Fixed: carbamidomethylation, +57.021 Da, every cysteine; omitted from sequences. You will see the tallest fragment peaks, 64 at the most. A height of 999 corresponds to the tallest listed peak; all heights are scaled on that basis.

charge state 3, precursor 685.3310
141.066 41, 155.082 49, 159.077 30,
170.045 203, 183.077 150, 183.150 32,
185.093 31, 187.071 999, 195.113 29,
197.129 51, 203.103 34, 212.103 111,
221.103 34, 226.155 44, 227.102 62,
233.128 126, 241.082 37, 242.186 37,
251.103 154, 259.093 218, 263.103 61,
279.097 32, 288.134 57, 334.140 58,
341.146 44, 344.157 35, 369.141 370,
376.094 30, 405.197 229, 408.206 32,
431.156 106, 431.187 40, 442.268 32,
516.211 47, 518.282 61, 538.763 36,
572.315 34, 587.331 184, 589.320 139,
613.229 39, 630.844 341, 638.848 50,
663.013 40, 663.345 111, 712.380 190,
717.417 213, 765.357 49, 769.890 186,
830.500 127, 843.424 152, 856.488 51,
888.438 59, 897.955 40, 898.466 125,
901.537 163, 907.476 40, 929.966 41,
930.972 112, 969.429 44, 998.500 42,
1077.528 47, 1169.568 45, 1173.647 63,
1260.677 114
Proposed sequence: (-17.03)-QAGEFDYSGSQAIKALKEE
Estimated confidence: 0.99
PTMs: cyclisation to pyroglutamate on the N-terminus
Theoretical neutral mass: 2052.9640 Da
Error: +3.5 ppm
Explained intensity: 71%
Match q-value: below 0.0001
Source protein: Multifunctional protein CAD (Cad, B2RQC6)
Organism: Mus musculus
Observed mass: 2052.971 Da
Residues the ladder does not order: Q1-A2, G3-E4, G9-Q11, K17-E19
Ions assigned: a(2) (155.082), internal GE-CO (159.077), b(2) (183.077), internal GE (187.071), y(3)++ (203.103), a(3) (212.103), internal IK (242.186), internal YS (251.103), y(2)-H2O (259.093), internal FD (263.103), internal DY (279.097), internal GEF (334.140), a(4) (341.146), internal GSQA (344.157), b(4) (369.141), y(3) (405.197), y(8)-H2O++ (442.268), b(5) (516.211), y(4) (518.282), y(11)++ (587.331), y(5) (589.320), b(6)-H2O (613.229), y(12)++ (630.844), y(13)++ (712.380), y(6) (717.417), y(14)++ (769.890), y(7) (830.500), y(15)++ (843.424), y(8) (901.537), y(11) (1173.647), y(12) (1260.677)

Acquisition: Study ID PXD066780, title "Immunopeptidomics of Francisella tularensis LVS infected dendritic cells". The spectra come from peptides that were not subjected to protease digestion. Spectra from Q Exactive.